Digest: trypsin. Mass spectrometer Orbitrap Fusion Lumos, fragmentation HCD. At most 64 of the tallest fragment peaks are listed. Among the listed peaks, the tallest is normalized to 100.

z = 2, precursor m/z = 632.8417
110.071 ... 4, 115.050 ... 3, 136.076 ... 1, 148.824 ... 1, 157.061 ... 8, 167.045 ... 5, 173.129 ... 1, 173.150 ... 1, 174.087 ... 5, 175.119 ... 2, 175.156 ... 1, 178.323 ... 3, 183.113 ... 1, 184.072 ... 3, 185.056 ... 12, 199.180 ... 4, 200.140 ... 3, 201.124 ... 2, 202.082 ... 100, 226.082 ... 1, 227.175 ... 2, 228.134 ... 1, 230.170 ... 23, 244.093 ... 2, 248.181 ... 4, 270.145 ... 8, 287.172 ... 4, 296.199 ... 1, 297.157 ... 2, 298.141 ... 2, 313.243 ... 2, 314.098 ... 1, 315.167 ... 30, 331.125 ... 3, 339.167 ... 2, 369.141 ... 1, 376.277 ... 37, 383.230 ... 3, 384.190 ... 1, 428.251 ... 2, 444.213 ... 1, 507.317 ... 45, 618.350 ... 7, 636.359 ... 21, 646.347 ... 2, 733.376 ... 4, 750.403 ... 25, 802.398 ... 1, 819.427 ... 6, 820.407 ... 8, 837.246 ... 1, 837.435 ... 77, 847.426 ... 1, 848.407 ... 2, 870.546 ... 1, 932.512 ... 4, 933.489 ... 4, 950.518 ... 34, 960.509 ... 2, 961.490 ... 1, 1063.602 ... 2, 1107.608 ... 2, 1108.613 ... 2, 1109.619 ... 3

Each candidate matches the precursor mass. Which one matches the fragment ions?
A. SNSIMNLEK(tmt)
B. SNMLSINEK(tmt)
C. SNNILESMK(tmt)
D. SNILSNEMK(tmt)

The answer is SNILSNEMK(tmt), option D.

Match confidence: 99%
Assigned peaks: {"int. LS-CO": 173.129, "a2": 174.087, "int. LS-H2O": 183.113, "b2-H2O": 184.072, "b2-NH3": 185.056, "int. IL-CO": 199.180, "int. NI-CO": 200.140, "int. LS": 201.124, "b2": 202.082, "int. NE-H2O": 226.082, "int. IL": 227.175, "int. NI": 228.134, "whole tag": 230.170, "int. NE": 244.093, "a3": 287.172, "b3-H2O": 297.157, "b3-NH3": 298.141, "b3": 315.167, "int. SNE": 331.125, "y1": 376.277, "b4": 428.251, "int. LSNE": 444.213, "y2": 507.317, "y3-H2O": 618.350, "y3": 636.359, "y4-NH3": 733.376, "y4": 750.403, "y5-H2O": 819.427, "y5-NH3": 820.407, "y5": 837.435, "y6-H2O": 932.512, "y6-NH3": 933.489, "y6": 950.518, "y7": 1063.602}